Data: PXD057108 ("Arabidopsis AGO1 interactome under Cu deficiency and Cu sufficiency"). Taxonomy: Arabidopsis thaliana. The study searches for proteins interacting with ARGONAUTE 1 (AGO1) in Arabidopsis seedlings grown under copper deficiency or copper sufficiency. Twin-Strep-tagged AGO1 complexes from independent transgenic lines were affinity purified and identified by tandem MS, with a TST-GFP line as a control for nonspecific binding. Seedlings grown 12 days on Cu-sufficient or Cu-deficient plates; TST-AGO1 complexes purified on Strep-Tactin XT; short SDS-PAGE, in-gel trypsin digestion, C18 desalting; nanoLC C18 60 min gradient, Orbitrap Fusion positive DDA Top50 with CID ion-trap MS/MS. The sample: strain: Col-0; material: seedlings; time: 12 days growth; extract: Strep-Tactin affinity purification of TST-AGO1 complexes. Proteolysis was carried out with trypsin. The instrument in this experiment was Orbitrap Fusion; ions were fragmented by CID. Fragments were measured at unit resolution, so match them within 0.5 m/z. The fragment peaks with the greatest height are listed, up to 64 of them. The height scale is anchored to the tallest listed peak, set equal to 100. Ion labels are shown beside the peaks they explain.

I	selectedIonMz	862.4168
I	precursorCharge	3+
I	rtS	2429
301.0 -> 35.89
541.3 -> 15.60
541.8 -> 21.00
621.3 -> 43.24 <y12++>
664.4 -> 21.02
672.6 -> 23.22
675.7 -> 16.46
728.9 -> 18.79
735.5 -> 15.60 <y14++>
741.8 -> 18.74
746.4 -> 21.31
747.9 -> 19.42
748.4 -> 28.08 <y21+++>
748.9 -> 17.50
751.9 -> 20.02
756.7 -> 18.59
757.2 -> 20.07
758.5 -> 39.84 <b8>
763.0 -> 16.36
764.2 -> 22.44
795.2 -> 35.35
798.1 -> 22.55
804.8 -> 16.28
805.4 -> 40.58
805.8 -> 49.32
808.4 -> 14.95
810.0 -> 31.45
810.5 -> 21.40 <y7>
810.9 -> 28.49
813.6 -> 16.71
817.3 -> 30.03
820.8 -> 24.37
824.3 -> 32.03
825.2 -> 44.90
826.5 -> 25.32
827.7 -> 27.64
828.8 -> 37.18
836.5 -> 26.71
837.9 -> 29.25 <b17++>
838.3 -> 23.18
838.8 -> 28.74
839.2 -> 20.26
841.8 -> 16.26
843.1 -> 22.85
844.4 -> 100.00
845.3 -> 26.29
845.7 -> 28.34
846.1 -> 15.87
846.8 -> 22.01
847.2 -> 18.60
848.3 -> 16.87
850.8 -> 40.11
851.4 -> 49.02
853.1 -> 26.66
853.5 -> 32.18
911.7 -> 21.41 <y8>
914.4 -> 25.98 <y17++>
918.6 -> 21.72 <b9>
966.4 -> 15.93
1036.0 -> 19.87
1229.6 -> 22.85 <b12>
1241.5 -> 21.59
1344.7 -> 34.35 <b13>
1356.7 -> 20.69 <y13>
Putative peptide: KGTGTANQC(+57.02)PTIDGGSETFSFKPGK
Est. probability: 0.90
Competing matches: n/a
PTMs: carbamidomethylation on C9
Theoretical neutral mass: 2584.2228 Da
Matched intensity: 19%
Bond coverage: 8 of 24
Protein: Oxygen-evolving enhancer protein 1-1, chloroplastic (PSBO1, P23321)
Residues: 106-130
Taxon: Arabidopsis thaliana
Neutral mass: 2584.229 Da
Order not fixed by the main ion series: K1-G4, T5-Q8, P10-T11, G14-E17, F19-K25